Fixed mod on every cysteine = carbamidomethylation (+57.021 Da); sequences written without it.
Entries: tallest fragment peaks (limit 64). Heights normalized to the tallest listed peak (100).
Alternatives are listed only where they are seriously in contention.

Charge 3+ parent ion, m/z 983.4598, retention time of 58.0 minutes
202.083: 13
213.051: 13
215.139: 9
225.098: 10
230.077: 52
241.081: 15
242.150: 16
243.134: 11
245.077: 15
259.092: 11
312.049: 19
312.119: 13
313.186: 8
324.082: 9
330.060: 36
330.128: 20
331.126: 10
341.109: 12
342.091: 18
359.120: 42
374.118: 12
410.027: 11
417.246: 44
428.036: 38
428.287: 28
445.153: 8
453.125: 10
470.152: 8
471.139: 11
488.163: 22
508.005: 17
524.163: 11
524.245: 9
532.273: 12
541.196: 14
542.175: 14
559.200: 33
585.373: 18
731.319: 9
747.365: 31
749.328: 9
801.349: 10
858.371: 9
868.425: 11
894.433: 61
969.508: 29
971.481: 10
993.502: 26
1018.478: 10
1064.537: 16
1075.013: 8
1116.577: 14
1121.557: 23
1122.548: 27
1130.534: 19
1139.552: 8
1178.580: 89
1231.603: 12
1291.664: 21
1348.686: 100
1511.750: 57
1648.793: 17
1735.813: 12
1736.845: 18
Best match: NDEEAIQLANDSHYGLGGAVFSQDIER 0.99
Elemental formula: C125H190N36O47
Cleavages seen: 18 of 26
Measured neutral mass: 2947.358 Da
Peaks accounted for:
202.083  a2
213.051  b2-NH3
215.139  internal-IE-CO
225.098  internal-SH
230.077  b2
241.081  internal-EE-H2O
242.150  internal-IQ
243.134  internal-IE
245.077  internal-DE
259.092  internal-EE
312.119  internal-EEA-H2O
313.186  internal-AIQ
330.128  internal-EEA
331.126  a3
341.109  b3-H2O
342.091  b3-NH3
359.120  b3
374.118  internal-DEE
417.246  y3
445.153  internal-DEEA
470.152  b4-H2O
471.139  b4-NH3
488.163  b4
532.273  y4
542.175  b5-NH3
559.200  b5
747.365  y6
868.425  y16 2+
894.433  y7
993.502  y8
1018.478  y19 2+
1064.537  y9
1075.013  y20 2+
1121.557  y10
1130.534  y21-NH3 2+
1178.580  y11
1291.664  y12
1348.686  y13
1511.750  y14

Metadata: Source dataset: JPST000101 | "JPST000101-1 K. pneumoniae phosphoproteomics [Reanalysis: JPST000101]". Source species: Klebsiella pneumoniae. Sample details: extract: phosphopeptide enrichment. Peptides were generated by digestion with trypsin. The spectra were recorded on TripleTOF 5600.